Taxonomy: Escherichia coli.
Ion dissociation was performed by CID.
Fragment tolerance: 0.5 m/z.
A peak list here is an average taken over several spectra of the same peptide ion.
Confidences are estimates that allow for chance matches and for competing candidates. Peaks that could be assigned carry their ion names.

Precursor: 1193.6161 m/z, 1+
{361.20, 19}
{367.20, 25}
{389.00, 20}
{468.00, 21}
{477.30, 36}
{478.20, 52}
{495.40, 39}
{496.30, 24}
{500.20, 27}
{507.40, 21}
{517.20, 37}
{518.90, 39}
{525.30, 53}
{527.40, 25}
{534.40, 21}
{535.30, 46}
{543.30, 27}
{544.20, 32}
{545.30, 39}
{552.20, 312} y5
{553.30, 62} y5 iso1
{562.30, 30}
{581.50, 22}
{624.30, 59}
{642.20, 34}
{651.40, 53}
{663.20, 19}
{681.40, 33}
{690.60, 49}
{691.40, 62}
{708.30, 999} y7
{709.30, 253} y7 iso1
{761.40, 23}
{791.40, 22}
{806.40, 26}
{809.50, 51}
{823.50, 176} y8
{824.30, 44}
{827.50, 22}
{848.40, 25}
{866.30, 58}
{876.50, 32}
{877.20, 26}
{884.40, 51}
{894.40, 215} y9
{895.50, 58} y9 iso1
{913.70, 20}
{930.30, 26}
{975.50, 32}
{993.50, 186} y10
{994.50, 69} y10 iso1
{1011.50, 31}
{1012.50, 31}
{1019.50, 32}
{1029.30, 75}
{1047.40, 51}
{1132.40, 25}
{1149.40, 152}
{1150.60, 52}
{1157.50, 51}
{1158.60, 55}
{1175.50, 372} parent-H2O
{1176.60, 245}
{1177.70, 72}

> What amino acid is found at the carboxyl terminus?
Lysine, symbol K.

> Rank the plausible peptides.
TVVADGVGQGYK
Conf.: very high

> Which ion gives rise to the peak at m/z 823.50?
m/z 823.50 is identified as y8, representing the last 8 residues (DGVGQGYK), charge 1+.

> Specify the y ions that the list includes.
y5, y7, y8, y9 and y10.

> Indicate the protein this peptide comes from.
UPF0325 protein YaeH (yaeH, P62768), residues 56 to 67.

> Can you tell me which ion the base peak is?
The identity of the m/z 708.30 peak is y7: the last 7 residues (GVGQGYK), charge 1+.